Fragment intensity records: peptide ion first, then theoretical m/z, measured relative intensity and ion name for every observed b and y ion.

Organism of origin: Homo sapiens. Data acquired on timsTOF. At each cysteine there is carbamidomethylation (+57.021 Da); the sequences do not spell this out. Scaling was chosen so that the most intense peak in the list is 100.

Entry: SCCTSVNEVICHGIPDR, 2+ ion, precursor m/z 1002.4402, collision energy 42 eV
(387.199 | 100) "y3+"
(694.363 | 62) "y6+"
(854.394 | 65) "y7+"
(938.334 | 25) "b8+"
(967.478 | 24) "y8+"
(1309.632 | 22) "y11+"
(1617.682 | 21) "b14+"

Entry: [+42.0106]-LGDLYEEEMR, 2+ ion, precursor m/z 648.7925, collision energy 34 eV
(306.159 | 47) "y2+"
(328.150 | 100) "b3+"
(435.202 | 15) "y3+"
(441.234 | 43) "b4+"
(564.245 | 25) "y4+"
(604.298 | 15) "b5+"
(693.287 | 43) "y5+"
(733.340 | 27) "b6+"
(856.351 | 89) "y6+"
(969.435 | 39) "y7+"
(1084.462 | 29) "y8+"
(1141.483 | 16) "y9+"

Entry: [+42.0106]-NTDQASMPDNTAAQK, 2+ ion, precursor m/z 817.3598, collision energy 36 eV
(258.108 | 56) "b2+"
(346.208 | 40) "y3+"
(373.135 | 43) "b3+"
(417.246 | 39) "y4+"
(501.194 | 56) "b4+"
(518.293 | 68) "y5+"
(572.231 | 100) "b5+"
(632.336 | 13) "y6+"
(659.263 | 33) "b6+"
(747.363 | 48) "y7+"
(790.304 | 51) "b7+"
(844.416 | 100) "y8+"
(975.456 | 30) "y9+"
(1002.383 | 24) "b9+"
(1062.488 | 45) "y10+"
(1133.526 | 36) "y11+"
(1217.474 | 33) "b11+"
(1261.584 | 16) "y12+"
(1359.548 | 28) "b13+"
(1376.611 | 27) "y13+"